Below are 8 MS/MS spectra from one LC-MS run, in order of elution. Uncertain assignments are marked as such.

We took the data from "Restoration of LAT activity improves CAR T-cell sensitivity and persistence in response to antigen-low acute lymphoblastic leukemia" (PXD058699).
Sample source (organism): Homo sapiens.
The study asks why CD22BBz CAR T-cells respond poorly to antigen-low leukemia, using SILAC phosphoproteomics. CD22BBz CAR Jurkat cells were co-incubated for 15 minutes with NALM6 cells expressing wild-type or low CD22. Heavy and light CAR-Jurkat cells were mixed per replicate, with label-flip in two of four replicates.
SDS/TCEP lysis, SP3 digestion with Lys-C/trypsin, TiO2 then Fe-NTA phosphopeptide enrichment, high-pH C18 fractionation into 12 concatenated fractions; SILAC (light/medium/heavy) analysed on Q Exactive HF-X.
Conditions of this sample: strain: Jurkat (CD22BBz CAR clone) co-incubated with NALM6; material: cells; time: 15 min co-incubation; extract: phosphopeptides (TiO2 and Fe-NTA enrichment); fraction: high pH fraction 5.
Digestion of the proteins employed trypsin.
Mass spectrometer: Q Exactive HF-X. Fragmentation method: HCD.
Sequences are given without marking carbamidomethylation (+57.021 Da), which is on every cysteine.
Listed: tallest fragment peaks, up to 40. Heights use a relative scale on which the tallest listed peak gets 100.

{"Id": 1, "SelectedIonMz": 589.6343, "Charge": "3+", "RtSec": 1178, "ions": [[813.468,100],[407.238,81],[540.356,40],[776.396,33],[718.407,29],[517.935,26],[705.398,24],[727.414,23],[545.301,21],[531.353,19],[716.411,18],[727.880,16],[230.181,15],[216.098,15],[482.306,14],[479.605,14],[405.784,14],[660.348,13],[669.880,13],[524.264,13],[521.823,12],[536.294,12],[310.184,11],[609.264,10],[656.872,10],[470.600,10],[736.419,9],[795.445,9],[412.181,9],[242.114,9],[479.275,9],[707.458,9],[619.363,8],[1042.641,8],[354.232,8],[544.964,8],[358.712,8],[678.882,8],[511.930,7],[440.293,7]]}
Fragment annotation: y4 at 482.31, y5 +H at 619.36, y5++ at 310.18, y6 +P at 716.41, y6++ at 358.71, y7 +P at 813.47, y7++ at 407.24, y9 +PK[Label:2H(4)] at 1042.64, y9++ at 521.82, y13++ at 727.88, y14++ +P at 776.40, y14+++ at 517.94, b2 +QS at 216.10, y7-H2O at 795.45, y13-H3PO4++ at 678.88, y14-H3PO4++ at 727.41, int. PK[Label:2H(4)] at 230.18, int. SPG at 242.11
Peptide call: QSPGSTS[Phospho]PK[Label:2H(4)]PPHTLSR[Label:13C(6)] [medium]; or QSPGS[Phospho]TSPK[Label:2H(4)]PPHTLSR[Label:13C(6)] [very low]; or QSPGST[Phospho]SPK[Label:2H(4)]PPHTLSR[Label:13C(6)] [very low]
Too few site-determining ions to place the modification firmly.
Precursor neutral mass: 1765.881 Da

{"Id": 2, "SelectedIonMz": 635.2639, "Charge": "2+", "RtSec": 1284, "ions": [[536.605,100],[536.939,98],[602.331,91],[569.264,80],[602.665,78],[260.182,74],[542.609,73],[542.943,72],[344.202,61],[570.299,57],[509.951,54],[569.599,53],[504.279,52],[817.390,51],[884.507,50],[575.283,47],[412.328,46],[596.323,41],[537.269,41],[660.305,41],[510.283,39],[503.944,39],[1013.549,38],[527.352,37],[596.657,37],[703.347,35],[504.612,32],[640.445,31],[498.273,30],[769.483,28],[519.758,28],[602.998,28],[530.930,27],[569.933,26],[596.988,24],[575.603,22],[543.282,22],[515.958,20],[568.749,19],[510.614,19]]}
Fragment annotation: y2 +YR[Label:13C(6)] at 344.20, y5 +SSG at 575.28, y6 +Q at 703.35, y7 +N at 817.39, y10-H2O++ at 568.75
Peptide call: DGS[Phospho]LNQSSGYR[Label:13C(6)] [medium]
Precursor neutral mass: 1268.513 Da

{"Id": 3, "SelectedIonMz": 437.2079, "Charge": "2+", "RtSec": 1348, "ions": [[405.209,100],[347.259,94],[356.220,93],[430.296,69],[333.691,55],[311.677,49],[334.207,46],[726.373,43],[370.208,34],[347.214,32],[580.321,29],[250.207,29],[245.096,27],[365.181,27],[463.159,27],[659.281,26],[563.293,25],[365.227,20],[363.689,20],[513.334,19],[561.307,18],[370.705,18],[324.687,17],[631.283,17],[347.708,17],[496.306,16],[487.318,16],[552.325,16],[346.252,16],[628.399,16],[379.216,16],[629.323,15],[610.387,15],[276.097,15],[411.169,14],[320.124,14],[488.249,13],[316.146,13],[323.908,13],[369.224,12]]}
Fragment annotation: y2 +VK[Label:2H(4)] at 250.21, y3 +P at 347.26, y5 +TT[Phospho] at 629.32, y6 +P at 726.37, y6++ at 363.69, b2 +M[Oxidation]P at 245.10, y4-H3PO4 at 430.30, y6-H3PO4 at 628.40, b4-CH4SO at 463.16, b6-CH4SO at 659.28, prec-CH4SO++ at 405.21
Peptide call: M[Oxidation]PTT[Phospho]PVK[Label:2H(4)] [fairly high]
Mods: oxidation on M1, phosphorylation on T4 and a SILAC label on K7; Molecular formula: C34H57[2H]4N8O14PS; Error: -0.5 ppm; Precursor neutral mass: 872.401 Da

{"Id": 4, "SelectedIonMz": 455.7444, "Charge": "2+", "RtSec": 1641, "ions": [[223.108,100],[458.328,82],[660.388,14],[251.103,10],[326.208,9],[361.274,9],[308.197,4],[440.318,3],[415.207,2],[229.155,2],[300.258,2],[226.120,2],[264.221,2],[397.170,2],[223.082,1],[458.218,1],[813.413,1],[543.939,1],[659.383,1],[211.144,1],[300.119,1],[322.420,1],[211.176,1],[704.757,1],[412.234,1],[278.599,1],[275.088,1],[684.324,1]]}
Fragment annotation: y2 +LK[Label:2H(4)] at 264.22, y3 +P at 361.27, y4 +P at 458.33, y6 +SD at 660.39, b2 +SY at 251.10, y4-H2O at 440.32, a2 at 223.11, int. PL at 211.14, int. SDP at 300.12, int. PPL at 308.20, int. SDPP at 397.17
Peptide call: SYSDPPLK[Label:2H(4)] [high]
Mods: a SILAC label on K8; Molecular formula: C41H59[2H]4N9O14; Error: -0.3 ppm; Precursor neutral mass: 909.474 Da

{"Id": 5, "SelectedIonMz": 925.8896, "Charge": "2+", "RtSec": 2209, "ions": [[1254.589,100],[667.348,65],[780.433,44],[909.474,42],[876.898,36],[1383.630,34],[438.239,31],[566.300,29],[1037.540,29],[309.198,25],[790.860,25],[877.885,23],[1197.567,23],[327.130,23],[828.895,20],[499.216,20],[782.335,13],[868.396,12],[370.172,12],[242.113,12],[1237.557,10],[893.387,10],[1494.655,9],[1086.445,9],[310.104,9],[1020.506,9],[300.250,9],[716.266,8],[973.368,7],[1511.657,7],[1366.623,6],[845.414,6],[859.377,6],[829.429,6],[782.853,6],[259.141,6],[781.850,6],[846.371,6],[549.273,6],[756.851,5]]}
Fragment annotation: y2 +QR[Label:13C(6)] at 309.20, y3 +E at 438.24, y4 +Q at 566.30, y5 +T at 667.35, y6 +L at 780.43, y7 +E at 909.47, y8 +Q at 1037.54, y9 +C at 1197.57, y10 +G at 1254.59, y11 +E at 1383.63, y4-NH3 at 549.27, y8-NH3 at 1020.51, y10-NH3 at 1237.56, y12-NH3 at 1494.66, y13-H3PO4++ at 790.86, b3-H3PO4 at 242.11, b4-H3PO4 at 370.17, b5-H3PO4 at 499.22, b7-H3PO4 at 716.27, b9-H3PO4 at 973.37, b10-H3PO4 at 1086.45, prec-H3PO4++ at 876.90
Peptide call: TAS[Phospho]QEGCQELTQEQR[Label:13C(6)] [fairly high]; or T[Phospho]ASQEGCQELTQEQR[Label:13C(6)] [very low]
Too few site-determining ions to place the modification firmly.
Mods: phosphorylation on S3 and a heavy SILAC label on R15; Molecular formula: C62[13C]6H114N23O33PS; Error: +2.0 ppm; Precursor neutral mass: 1849.765 Da

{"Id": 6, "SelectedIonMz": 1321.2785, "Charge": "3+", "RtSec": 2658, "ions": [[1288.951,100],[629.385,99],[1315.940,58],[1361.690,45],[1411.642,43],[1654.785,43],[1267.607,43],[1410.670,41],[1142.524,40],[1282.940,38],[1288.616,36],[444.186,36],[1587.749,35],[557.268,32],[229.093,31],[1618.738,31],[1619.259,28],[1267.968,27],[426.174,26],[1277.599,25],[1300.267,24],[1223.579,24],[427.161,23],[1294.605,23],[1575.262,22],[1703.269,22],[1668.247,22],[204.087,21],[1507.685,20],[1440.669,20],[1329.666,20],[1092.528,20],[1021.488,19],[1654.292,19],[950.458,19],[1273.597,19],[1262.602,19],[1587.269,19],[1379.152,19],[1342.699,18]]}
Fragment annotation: y5 at 629.39, y8 +GPS[Phospho] at 950.46, y9 +A at 1021.49, y10 +A at 1092.53, y13 +PHN at 1440.67, y24++ at 1262.60, y27++ +PQA at 1410.67, y33++ at 1703.27, b2 +NN at 229.09, b4 +SQ at 444.19, b5 +I at 557.27, b11 at 1142.52, y13-H3PO4 at 1342.70, y27-H3PO4++ at 1361.69, y31-H3PO4++ at 1575.26, y33-H3PO4++ at 1654.29, b4-H2O at 426.17, b4-NH3 at 427.16, prec-H3PO4+++ at 1288.62, prec-H3PO4+++ isotope at 1288.95, y33-H3PO4++ isotope at 1654.79
Peptide call: NNSQIASGQNQPQAAAGSHQLSM[Oxidation]GQPHNAAGPS[Phospho]PHTLR[Label:13C(6)] [fairly high]
Mods: oxidation on M23, phosphorylation on S33 and a heavy SILAC label on R38; Molecular formula: C152[13C]6H252N57O59PS; Error: +0.2 ppm; Precursor neutral mass: 3960.814 Da

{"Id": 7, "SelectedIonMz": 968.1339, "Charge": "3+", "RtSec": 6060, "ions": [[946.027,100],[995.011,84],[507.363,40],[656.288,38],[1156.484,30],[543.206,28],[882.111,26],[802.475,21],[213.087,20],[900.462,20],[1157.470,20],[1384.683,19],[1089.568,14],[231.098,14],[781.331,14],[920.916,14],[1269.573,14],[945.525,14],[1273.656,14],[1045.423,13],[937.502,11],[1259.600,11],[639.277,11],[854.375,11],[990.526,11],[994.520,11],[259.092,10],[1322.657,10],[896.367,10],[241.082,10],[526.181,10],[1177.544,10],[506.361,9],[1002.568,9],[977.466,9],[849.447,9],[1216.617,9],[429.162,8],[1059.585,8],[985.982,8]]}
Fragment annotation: y4 at 507.36, y7 +PES[Phospho] at 900.46, y17++ at 995.01, y21++ at 1216.62, y23++ +PD at 1322.66, y23+++ at 882.11, b2 +EE at 259.09, y7-H3PO4 at 802.48, y17-H3PO4++ at 946.03, y18-H3PO4++ at 1002.57, y19-H3PO4++ at 1059.59, y23-H3PO4++ at 1273.66, b2-H2O at 241.08, b8-H2O at 896.37, a2 at 231.10, int. PD at 213.09, int. EPDS at 429.16, int. PDSEN at 543.21, int. PDSENI at 656.29
Peptide call: EEPDSENIPQELLSNLGHPES[Phospho]PPR[Label:13C(6)]K[Label:2H(4)] [fairly high]
Mods: phosphorylation on S21, a heavy SILAC label on R24 and a SILAC label on K25; Molecular formula: C114[13C]6H187[2H]4N34O47P; Error: +0.3 ppm; Precursor neutral mass: 2901.380 Da

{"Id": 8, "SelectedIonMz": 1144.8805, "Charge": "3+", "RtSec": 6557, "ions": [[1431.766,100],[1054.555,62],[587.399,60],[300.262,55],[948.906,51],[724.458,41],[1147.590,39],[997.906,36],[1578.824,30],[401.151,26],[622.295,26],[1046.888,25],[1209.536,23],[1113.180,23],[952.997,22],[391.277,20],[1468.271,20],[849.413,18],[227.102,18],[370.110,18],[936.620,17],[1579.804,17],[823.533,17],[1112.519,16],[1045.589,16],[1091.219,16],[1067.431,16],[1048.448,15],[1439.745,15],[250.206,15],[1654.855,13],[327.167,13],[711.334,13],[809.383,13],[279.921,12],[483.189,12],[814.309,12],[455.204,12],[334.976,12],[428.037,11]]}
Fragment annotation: y3 +PIR[Label:13C(6)] at 391.28, y5 +PV at 587.40, y6 +H at 724.46, y7 +V at 823.53, y8 +I at 936.62, y15 at 1654.86, y19++ at 1054.56, y20++ +W at 1147.59, b4-H3PO4 at 401.15
Peptide call: S[Phospho]PSM[Oxidation]PSLNQTWPELNQSSEDTAIVHPVPIR[Label:13C(6)] [medium]; or SPS[Phospho]M[Oxidation]PSLNQTWPELNQSSEDTAIVHPVPIR[Label:13C(6)] [very low]; or SPSM[Oxidation]PS[Phospho]LNQTWPELNQSSEDTAIVHPVPIR[Label:13C(6)] [very low]
Too few site-determining ions to place the modification firmly.
Precursor neutral mass: 3431.620 Da